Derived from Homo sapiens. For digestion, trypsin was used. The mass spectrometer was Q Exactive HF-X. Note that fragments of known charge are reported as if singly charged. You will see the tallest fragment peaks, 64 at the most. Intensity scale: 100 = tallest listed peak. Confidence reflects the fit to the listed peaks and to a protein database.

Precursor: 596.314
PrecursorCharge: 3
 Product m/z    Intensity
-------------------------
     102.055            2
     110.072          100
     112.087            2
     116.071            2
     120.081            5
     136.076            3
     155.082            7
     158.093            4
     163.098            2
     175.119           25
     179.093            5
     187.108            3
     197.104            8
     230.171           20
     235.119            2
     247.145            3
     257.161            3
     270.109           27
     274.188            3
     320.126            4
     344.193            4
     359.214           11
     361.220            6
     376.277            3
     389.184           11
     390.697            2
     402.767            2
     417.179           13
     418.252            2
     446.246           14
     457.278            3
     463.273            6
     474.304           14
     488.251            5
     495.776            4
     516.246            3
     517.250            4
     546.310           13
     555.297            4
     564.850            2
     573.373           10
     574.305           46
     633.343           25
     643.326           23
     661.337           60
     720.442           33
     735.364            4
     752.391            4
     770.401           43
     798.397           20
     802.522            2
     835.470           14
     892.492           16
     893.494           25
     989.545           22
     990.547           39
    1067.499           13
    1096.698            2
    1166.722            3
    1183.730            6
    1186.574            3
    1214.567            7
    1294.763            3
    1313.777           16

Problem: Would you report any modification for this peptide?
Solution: Yes - a TMT 6/10/11-plex tag on the N-terminus.

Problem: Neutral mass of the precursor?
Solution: The m/z less the proton mass (1.00728), all multiplied by 3, is 1785.920 Da.

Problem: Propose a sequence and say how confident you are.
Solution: (tmt)-ESQSHPGDFVLSVR
Confidence: 99%

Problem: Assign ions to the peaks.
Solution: 102.055 [E immonium]; 110.072 [H immonium]; 112.087 [R-NH3 immonium]; 120.081 [F immonium]; 155.082 [internal-PG]; 158.093 [y1-NH3]; 175.119 [y1]; 187.108 [internal-SV]; 230.171 [intact tag]; 235.119 [internal-HP]; 247.145 [internal-FV]; 257.161 [y2-NH3]; 270.109 [internal-PGD]; 274.188 [y2]; 320.126 [internal-GDF]; 344.193 [y3-NH3]; 359.214 [b1]; 361.220 [y3]; 390.697 [b5-H2O++]; 417.179 [internal-PGDF]; 418.252 [a2]; 446.246 [b2]; 457.278 [y4-NH3]; 474.304 [y4]; 516.246 [internal-PGDFV]; 546.310 [a3]; 555.297 [y10-NH3++]; 573.373 [y5]; 574.305 [b3]; 633.343 [a4]; 643.326 [b4-H2O]; 661.337 [b4]; 720.442 [y6]; 770.401 [a5]; 798.397 [b5]; 835.470 [y7]; 892.492 [y8]; 989.545 [y9]; 1067.499 [b8]; 1186.574 [a9]; 1214.567 [b9]

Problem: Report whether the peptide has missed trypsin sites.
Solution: It has none.

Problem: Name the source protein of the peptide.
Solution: Tyrosine-protein phosphatase non-receptor type 11 (PTPN11, Q06124), residues 139 to 152.